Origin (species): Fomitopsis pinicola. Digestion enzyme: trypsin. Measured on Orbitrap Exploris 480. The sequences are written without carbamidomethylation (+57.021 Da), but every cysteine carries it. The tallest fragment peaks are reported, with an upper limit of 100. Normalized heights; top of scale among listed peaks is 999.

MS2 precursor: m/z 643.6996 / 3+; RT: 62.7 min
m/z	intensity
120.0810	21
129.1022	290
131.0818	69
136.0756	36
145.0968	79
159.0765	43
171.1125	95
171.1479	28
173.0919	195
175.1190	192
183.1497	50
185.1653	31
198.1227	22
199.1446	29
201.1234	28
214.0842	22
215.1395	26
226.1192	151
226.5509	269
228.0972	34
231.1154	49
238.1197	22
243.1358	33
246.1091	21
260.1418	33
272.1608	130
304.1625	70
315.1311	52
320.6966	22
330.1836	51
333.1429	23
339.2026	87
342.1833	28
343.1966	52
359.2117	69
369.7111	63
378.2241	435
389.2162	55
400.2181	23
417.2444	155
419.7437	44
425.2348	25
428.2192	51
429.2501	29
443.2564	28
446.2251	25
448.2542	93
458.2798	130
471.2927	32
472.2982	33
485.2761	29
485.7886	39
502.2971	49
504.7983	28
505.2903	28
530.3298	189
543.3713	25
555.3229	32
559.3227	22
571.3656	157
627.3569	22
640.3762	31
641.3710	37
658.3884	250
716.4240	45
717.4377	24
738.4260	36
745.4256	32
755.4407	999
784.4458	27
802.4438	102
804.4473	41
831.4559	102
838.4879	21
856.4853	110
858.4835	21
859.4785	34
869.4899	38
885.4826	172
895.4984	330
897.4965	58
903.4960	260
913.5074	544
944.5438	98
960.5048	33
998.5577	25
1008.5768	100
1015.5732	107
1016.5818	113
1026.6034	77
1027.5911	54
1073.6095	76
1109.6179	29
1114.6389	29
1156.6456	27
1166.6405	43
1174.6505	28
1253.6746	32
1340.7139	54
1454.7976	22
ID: KMVVLSSGTLGTPQILER (0.50) or KMVVISSGTLGTPQILER (0.50)
Mass alone cannot separate the I and L versions.
Measured neutral mass: 1928.077 Da
Marked peaks for the leading candidate: internal-GT-CO 131.0818; internal-GT 159.0765; internal-LG 171.1125; internal-VV-CO 171.1479; y1 175.1190; internal-PQ-CO 198.1227; internal-VV 199.1446; internal-LS 201.1234; internal-TL 215.1395; internal-PQ 226.1192; internal-SGT-H2O 228.0972; internal-MV 231.1154; internal-LE 243.1358; internal-SGT 246.1091; b2 260.1418; internal-GTL 272.1608; y2 304.1625; b6-H2O^2 320.6966; internal-MVV 330.1836; internal-SSGT 333.1429; internal-PQI 339.2026; b3-NH3 342.1833; b3 359.2117; y6-NH3^2 369.7111; y6^2 378.2241; y3-NH3 400.2181; y3 417.2444; y7-H2O^2 419.7437; y8-H2O^2 448.2542; b4 458.2798; y9-H2O^2 504.7983; y9-NH3^2 505.2903; y4 530.3298; a5 543.3713; y10-H2O^2 555.3229; b5 571.3656; b13-H2O^2 627.3569; b6-H2O 640.3762; b6-NH3 641.3710; b6 658.3884; a7 717.4377; y6-NH3 738.4260; b7 745.4256; y6 755.4407; b8-H2O 784.4458; b8 802.4438; y7-H2O 838.4879; y7 856.4853; b17-NH3^2 869.4899; b9-H2O 885.4826; y8-H2O 895.4984; b9 903.4960; y8 913.5074; b10-H2O 998.5577; y9-H2O 1008.5768; b10 1016.5818; y9 1026.6034; b11 1073.6095; y10-H2O 1109.6179; b12-H2O 1156.6456; y11-H2O 1166.6405; b12 1174.6505; b13-H2O 1253.6746; y13-H2O 1340.7139; y14-NH3 1454.7976